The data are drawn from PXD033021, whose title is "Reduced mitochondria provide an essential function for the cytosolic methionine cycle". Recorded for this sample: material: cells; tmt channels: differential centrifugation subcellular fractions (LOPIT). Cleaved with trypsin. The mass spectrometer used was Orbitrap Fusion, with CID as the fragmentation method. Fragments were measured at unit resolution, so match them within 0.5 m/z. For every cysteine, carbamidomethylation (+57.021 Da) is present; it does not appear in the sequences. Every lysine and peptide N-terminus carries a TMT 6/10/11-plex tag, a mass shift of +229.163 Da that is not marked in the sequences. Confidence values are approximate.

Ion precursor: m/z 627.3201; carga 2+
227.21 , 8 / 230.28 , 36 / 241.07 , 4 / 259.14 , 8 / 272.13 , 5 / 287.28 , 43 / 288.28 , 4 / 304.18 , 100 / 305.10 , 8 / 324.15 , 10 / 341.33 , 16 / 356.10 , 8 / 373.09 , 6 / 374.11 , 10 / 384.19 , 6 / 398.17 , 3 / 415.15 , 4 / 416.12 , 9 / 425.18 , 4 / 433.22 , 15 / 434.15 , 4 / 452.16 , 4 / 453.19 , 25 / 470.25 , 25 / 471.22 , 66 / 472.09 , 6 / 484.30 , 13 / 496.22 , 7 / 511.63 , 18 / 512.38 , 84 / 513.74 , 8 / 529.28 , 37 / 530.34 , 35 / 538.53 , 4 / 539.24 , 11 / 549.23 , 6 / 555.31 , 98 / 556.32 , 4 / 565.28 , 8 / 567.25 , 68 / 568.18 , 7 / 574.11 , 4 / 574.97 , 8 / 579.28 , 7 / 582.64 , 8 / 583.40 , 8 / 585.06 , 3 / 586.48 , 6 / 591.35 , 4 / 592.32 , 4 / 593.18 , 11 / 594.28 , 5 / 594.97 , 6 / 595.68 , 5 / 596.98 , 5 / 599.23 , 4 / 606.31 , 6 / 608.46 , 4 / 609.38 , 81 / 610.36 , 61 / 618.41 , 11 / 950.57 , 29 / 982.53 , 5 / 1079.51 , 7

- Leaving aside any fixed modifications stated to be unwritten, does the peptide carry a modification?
  No reportable modification.

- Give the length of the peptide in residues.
  9 residues long.

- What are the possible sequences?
  1. GPQDPPEER: 98%

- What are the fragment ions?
  y2 +ER	304.18
y3 +E	433.22
y4 +P	530.34
b1 +G	287.28
b2 +P	384.19
b3 +Q	512.38
b7	950.57
b8 +E	1079.51
b4-H2O	609.38
a1	259.14
a3 or y8++	484.30
precursor-H2O++	618.41
y3 iso1	434.15